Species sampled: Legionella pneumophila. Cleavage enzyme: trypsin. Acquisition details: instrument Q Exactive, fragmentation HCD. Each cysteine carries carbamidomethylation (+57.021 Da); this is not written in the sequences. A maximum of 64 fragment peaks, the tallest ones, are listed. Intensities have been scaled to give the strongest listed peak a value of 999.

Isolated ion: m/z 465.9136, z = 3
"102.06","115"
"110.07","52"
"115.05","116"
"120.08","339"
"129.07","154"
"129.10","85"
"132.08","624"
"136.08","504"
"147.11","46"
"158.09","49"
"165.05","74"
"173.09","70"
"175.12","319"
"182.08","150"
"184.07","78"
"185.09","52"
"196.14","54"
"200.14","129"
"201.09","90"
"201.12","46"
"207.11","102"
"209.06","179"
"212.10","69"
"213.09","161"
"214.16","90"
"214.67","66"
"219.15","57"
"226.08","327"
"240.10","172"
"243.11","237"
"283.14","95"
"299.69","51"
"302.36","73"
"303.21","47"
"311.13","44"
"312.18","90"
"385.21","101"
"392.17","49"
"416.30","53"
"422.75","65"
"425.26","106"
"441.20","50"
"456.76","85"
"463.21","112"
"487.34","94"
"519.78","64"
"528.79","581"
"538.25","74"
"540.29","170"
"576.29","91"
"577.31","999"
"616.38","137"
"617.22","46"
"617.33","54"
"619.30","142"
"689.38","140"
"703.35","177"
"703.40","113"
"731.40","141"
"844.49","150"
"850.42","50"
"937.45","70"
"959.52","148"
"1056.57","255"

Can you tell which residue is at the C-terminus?
The residue is arginine (R).

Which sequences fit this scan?
NQPPDLDEALKR
Certainty: secure

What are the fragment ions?
- 577.31: y10^2
- 528.79: y9^2
- 226.08: b2-NH3
- 175.12: y1
- 1056.57: y9
- 243.11: b2
- 213.09: internal PD
- 844.49: y7
- 959.52: y8
- 731.40: y6
- 616.38: y5
- 200.14: y3-NH3^2
- 102.06: immonium E
- 385.21: y10^3
- 487.34: y4
- 201.09: internal EA
- 538.25: internal PPDLD
- 173.09: internal EA-CO
- 422.75: y7^2
- 519.78: y9-H2O^2
- 416.30: y3
- 185.09: internal PD-CO
- 299.69: y5-H2O^2
- 441.20: internal PDLD
- 158.09: y1-NH3
- 303.21: y2